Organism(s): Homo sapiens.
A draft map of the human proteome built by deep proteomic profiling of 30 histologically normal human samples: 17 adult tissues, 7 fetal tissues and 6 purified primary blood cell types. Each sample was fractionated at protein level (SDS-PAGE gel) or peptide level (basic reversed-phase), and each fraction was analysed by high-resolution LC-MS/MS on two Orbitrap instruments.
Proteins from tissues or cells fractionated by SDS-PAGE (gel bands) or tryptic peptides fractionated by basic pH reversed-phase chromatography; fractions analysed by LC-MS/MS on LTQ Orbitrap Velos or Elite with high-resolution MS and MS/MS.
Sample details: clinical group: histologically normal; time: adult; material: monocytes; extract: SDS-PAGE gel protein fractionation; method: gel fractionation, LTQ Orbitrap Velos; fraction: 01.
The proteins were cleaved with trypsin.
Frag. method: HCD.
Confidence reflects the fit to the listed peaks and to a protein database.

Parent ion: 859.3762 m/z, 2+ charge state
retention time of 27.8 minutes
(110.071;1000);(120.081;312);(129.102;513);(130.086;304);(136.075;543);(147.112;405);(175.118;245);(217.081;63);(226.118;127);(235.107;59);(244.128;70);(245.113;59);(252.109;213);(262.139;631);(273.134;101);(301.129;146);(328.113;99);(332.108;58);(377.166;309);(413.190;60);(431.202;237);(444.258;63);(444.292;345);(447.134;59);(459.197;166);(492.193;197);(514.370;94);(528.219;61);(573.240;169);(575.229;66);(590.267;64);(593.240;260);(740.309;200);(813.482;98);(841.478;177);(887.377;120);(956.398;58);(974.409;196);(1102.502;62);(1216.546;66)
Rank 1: [+43.0058]-GTYHNKSFFTDDDK [near certain]
Formula: C75H104N20O27; Intensity explained: 75%; Bonds covered: 10 of 13
Peaks accounted for: y1 (147.112) | y2 (262.139) | y3 (377.166) | y4 (492.193) | y5 (593.240) | y6 (740.309) | y7 (887.377) | y8 (974.409) | y9 (1102.502) | y10 (1216.546) | y1-H2O (129.102) | y1-NH3 (130.086) | y2-H2O (244.128) | y2-NH3 (245.113) | y5-H2O (575.229) | y8-H2O (956.398) | TD internal (217.081) | SF internal (235.107) | HN internal (252.109) | YH-CO internal (273.134) | YH internal (301.129) | TDD internal (332.108) | TDDD internal (447.134) | Imm-H (110.071) | Imm-F (120.081) | Imm-Y (136.075)